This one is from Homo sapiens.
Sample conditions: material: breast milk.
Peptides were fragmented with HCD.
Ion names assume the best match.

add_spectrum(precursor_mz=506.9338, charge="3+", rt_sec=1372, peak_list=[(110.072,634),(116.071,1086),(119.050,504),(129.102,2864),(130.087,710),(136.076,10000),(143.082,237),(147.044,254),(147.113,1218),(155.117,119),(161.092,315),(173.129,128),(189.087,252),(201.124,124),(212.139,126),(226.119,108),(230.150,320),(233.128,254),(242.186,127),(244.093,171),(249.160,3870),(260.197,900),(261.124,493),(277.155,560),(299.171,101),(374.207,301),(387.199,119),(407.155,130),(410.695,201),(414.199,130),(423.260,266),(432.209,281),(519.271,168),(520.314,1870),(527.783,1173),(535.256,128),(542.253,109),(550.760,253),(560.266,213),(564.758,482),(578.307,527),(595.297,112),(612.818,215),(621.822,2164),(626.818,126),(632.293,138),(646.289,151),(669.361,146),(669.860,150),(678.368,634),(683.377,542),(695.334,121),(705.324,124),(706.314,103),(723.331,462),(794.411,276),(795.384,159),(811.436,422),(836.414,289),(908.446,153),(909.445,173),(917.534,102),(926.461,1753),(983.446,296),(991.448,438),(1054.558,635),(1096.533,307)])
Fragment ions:
147.113 → y1
260.197 → y2
423.260 → y3
520.314 → y4
683.377 → y5
811.436 → y6
926.461 → y7
1054.558 → y8
527.783 → y8²⁺
578.307 → y9²⁺
621.822 → y10²⁺
678.368 → y11²⁺
277.155 → b2
836.414 → b7
1096.533 → b9
129.102 → y1-H2O
130.087 → y1-NH3
242.186 → y2-H2O
794.411 → y6-NH3
908.446 → y7-H2O
909.445 → y7-NH3
519.271 → y8-NH3²⁺
612.818 → y10-H2O²⁺
669.361 → y11-H2O²⁺
249.160 → a2
161.092 → int ST-CO
173.129 → int LS-CO
189.087 → int ST
201.124 → int LS
212.139 → int TK-H2O
230.150 → int TK
233.128 → int YP-CO
244.093 → int DQ
261.124 → int YP
374.207 → int PYL
407.155 → int DQY
432.209 → int STKD
535.256 → int KDQY
136.076 → immonium Y
669.860 → y11-H2O²⁺ 13C
ID: YLSTKDQYPYLK
Probability correct: 99%
Lower-ranked matches: none in contention
Chemical formula: C72H107N15O21; Calculated monoisotopic mass: 1517.7766 Da; Matched intensity: 84%; Protein: Perilipin-2 (PLIN2, Q99541); Position in protein: 33-44; Protein's organism: Homo sapiens